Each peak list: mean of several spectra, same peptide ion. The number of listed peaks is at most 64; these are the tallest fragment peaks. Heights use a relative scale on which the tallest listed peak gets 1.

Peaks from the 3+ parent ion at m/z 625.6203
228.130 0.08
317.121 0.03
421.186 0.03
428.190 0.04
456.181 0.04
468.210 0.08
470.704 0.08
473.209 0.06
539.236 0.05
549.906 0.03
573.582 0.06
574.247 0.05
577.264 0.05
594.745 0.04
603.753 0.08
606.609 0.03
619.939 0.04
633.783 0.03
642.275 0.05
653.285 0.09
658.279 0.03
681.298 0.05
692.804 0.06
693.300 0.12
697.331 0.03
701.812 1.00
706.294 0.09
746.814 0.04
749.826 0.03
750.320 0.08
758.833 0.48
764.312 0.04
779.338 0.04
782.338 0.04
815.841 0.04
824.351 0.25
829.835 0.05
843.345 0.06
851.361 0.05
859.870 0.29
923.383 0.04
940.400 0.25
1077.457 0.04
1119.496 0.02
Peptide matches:
1) GVAMNPVEHPHGGGNHQH [99%]
PTMs: none; Chemical formula: C78H115N29O24S; Calculated monoisotopic mass: 1873.8390 Da; Bond coverage: 12 of 17
Peak assignments:
y3: 421.186
y7: 706.294
y8: 843.345
y9: 940.400
y9(2+): 470.704
y10: 1077.457
y10(2+): 539.236
y11(2+): 603.753
y12(2+): 653.285
y13(2+): 701.812
y14(2+): 758.833
y15(2+): 824.351
y15(3+): 549.906
y16(2+): 859.870
y16(3+): 573.582
y17(3+): 606.609
b3: 228.130
b5: 473.209
y11-H2O(2+): 594.745
y13-H2O(2+): 692.804
y13-NH3(2+): 693.300
y14-H2O(2+): 749.826
y14-NH3(2+): 750.320
y15-NH3(2+): 815.841
b5-NH3: 456.181
b13-NH3(2+): 633.783
precursor-NH3(3+): 619.939
int(AMN): 317.121
int(PVEHPH): 697.331

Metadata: Source species: Zea mays. Spectra were acquired by CID fragmentation.